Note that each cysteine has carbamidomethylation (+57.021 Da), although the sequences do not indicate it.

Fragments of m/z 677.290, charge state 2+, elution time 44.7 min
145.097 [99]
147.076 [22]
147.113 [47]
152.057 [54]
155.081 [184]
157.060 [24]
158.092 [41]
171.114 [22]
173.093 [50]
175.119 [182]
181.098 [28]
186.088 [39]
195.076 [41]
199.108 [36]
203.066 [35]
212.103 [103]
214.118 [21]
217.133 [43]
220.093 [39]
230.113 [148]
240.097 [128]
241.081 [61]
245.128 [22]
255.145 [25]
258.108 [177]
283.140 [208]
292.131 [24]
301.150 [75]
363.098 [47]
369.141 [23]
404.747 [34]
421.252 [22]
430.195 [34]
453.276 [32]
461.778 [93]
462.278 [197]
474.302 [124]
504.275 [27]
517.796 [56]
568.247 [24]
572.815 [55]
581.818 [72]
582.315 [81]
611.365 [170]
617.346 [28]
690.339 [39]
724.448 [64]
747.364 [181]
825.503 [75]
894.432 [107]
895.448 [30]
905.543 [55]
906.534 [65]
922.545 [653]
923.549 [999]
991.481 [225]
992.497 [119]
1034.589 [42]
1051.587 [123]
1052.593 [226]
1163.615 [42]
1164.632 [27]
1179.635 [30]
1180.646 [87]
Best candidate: SDCPFGGEVTER
Match confidence: probable
Mods: only the fixed ones
Molecular formula: C55H84N16O22S
Calculated mass: 1352.5667 Da
Bonds covered: 7 of 11
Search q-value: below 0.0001
Protein: 3-oxoacyl-(Acyl-carrier-protein) synthase II (Rmet_4389, Q1LF22)
Protein positions: 28-39
Species: Cupriavidus metallidurans
Observed mass: 1352.565 Da
Assignments: 991.48 y9; 175.12 y1; 747.36 y7; 894.43 y8; 363.10 b3; 158.09 y1-17; 690.34 y6; 203.07 b2; 504.28 y4
Further peaks fit a co-eluting peptide: ATQEPTLHSVIR, 2+, precursor 676.37. Ions: 173.09 b2; 301.15 b3; 430.20 b4; 474.30 y4; 611.37 y5; 724.45 y6; 922.55 y8; 1051.59 y9

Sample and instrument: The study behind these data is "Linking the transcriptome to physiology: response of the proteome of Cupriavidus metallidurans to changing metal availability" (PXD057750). Sample origin: Cupriavidus metallidurans CH34. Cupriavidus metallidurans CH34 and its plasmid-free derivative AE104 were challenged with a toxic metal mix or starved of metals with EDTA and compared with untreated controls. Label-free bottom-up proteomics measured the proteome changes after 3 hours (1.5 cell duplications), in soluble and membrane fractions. Recorded for this sample: medium: Tris-buffered mineral salt medium with sodium gluconate. Enzymatic digestion was performed using trypsin. Spectra were acquired by HCD fragmentation; the instrument was Orbitrap Exploris 480.